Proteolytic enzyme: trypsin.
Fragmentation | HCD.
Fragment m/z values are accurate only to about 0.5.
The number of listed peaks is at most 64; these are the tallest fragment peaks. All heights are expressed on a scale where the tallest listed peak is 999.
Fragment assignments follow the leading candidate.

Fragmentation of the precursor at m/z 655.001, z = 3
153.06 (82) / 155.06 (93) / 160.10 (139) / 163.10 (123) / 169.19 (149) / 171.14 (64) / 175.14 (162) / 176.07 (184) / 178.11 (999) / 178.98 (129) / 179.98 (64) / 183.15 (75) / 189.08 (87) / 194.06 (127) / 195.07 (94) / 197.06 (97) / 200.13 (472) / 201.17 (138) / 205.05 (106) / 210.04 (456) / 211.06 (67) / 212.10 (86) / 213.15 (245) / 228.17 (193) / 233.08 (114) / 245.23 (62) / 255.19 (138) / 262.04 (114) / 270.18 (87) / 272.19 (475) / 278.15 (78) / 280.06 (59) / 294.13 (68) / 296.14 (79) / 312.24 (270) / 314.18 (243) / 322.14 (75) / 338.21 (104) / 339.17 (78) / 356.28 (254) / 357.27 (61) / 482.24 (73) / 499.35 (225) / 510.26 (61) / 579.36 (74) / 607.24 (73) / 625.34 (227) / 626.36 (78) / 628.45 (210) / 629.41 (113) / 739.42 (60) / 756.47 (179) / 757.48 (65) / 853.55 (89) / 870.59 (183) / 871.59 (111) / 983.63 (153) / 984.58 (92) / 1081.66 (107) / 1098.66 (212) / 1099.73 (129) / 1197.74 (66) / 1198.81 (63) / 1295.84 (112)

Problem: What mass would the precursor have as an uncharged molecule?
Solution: It is 1961.981 Da, since (m/z − 1.00728) × 3 gives that value.

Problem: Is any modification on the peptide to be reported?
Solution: Nope.

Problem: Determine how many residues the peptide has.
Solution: Residue count: 17.

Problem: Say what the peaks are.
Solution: 272.19 (y2); 200.13 (a2); 356.28 (b3); 499.35 (y4); 1098.66 (y9); 628.45 (y5); 228.17 (b2); 870.59 (y7); 756.47 (y6); 175.14 (y1); 983.63 (y8); 255.19 (y2-NH3); 1099.73 (y9 isotope); 629.41 (y5 isotope); 871.59 (y7 isotope); 338.21 (b3-H2O); 984.58 (y8 isotope); 853.55 (y7-NH3); 1197.74 (y10); 757.48 (y6 isotope); 1198.81 (y10 isotope); 357.27 (b3 isotope); 739.42 (y6-NH3)

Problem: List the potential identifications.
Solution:
  NLQPDTPVDINQENIPR (secure)